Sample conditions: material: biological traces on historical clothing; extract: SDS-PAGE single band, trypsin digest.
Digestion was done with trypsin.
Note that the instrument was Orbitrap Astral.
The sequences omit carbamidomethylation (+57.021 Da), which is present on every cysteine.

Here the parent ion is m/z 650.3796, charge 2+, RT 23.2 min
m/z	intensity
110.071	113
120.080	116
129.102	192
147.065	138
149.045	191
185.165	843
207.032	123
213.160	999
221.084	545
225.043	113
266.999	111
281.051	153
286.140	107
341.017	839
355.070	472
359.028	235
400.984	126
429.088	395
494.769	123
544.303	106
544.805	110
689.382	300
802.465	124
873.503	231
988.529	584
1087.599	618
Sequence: VLVDALGLKEDK
Est. probability: 90%
Runners-up: none in contention
Molecular formula: C58H102N14O19
Precursor error: +0.1 ppm
Measured neutral mass: 1298.745 Da
Fragment matches: y1-H2O (129.102) | a2 (185.165) | b2 (213.160) | int VDA (286.140) | y9 2+ (494.769) | y10 2+ (544.303) | y10 2+ M+1 (544.805) | y6 (689.382) | y7 (802.465) | y8 (873.503) | y9 (988.529) | y10 (1087.599)